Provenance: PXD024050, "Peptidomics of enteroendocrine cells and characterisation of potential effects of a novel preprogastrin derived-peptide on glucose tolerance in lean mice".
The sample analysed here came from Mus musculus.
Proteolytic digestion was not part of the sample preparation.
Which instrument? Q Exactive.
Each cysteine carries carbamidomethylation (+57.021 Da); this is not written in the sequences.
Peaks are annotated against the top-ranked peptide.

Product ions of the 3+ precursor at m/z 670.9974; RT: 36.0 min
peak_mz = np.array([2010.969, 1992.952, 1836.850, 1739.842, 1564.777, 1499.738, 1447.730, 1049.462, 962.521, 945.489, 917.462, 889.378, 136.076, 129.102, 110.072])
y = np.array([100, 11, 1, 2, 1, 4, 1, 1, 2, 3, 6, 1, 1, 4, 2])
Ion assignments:
962.521,y8
1447.730,y14
1739.842,y16
1049.462,b10
1836.850,b17
945.489,y8-NH3
889.378,b8-H2O
2010.969,parent
136.076,Imm-Y
Proposed peptide: RDYEQAGSAAPSVFSRNR 0.60